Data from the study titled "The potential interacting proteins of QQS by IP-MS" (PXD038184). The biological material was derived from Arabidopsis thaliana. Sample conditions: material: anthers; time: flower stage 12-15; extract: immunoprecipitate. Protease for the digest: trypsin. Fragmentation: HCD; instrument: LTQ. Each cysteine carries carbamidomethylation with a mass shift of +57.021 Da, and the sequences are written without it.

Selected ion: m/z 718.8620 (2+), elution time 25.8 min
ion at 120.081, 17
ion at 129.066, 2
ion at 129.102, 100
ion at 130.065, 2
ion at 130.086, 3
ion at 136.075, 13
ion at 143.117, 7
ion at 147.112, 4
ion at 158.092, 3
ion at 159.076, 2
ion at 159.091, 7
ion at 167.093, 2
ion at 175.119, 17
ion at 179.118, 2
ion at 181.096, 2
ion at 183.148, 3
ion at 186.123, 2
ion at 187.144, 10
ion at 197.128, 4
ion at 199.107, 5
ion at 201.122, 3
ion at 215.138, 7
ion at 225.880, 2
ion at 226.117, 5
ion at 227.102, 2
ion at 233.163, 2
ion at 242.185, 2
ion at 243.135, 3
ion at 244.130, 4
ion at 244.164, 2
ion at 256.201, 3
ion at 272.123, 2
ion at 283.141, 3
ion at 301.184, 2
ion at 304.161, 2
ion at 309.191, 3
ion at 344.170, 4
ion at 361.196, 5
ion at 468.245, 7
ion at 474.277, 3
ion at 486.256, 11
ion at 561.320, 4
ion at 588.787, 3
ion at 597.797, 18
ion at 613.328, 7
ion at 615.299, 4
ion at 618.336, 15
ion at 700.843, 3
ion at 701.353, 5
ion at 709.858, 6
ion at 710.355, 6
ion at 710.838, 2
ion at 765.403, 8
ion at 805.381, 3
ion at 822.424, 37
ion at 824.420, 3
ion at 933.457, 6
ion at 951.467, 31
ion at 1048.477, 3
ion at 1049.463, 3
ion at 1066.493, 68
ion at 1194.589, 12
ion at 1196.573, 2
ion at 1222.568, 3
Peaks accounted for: {"175.119": "y1", "361.196": "y2", "474.277": "y3", "618.336": "y5", "765.403": "y6", "822.424": "y7", "951.467": "y8", "1066.493": "y9", "1194.589": "y10", "597.797": "y10^2", "243.135": "b2", "486.256": "b4", "615.299": "b5", "158.092": "y1-NH3", "344.170": "y2-NH3", "933.457": "y8-H2O", "1048.477": "y9-H2O", "1049.463": "y9-NH3", "588.787": "y10-H2O^2", "468.245": "b4-H2O", "215.138": "a2", "709.858": "p-H2O^2", "710.355": "p-NH3^2", "201.122": "internal SL", "242.185": "internal IK", "244.130": "internal KD", "120.081": "immonium F", "159.091": "immonium W"}
Best hit: (fo)-TIKDEGFGSLWR 85%
Monoisotopic mass: 1435.7096 Da | Bonds covered: 9 of 11 | Measured neutral mass: 1435.709 Da